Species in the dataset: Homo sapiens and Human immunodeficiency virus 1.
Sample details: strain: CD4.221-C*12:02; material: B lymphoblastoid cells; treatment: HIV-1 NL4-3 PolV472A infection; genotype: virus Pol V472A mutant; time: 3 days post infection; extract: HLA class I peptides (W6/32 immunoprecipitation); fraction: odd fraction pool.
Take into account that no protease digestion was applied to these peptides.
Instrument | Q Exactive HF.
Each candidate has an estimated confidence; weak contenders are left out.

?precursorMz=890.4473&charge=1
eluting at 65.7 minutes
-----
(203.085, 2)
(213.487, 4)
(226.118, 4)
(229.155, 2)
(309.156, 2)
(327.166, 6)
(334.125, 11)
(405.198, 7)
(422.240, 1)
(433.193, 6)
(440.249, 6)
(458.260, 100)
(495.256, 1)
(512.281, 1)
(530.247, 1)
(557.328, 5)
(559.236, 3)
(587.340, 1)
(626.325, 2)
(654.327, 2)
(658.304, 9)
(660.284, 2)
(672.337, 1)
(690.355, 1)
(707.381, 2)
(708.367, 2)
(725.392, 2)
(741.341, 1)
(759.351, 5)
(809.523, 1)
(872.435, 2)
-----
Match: MAMVPGATL (near certain, 99%)
Modifications: none
Molecular formula: C38H67N9O11S2
Calculated monoisotopic mass: 889.4401 Da
Intensity explained: 84%
Backbone bonds with an ion: 6 of 8
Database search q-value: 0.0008
Protein: Limbin (EVC2, Q86UK5)
Taxon: Homo sapiens
Order not shown by the fragments: M1-A2, G6-A7
Fragment matches:
-----
(203.085, 2) "b2"
(213.487, 4) "?"
(226.118, 4) "int. PGA"
(229.155, 2) "?"
(309.156, 2) "?"
(327.166, 6) "int. PGAT"
(334.125, 11) "b3"
(405.198, 7) "a4"
(422.240, 1) "?"
(433.193, 6) "b4"
(440.249, 6) "y5-H2O"
(458.260, 100) "y5"
(495.256, 1) "?"
(512.281, 1) "?"
(530.247, 1) "b5"
(557.328, 5) "y6"
(559.236, 3) "?"
(587.340, 1) "?"
(626.325, 2) "?"
(654.327, 2) "?"
(658.304, 9) "b7"
(660.284, 2) "?"
(672.337, 1) "?"
(690.355, 1) "?"
(707.381, 2) "?"
(708.367, 2) "?"
(725.392, 2) "?"
(741.341, 1) "b8-H2O"
(759.351, 5) "b8"
(809.523, 1) "?"
(872.435, 2) "precursor-H2O"
-----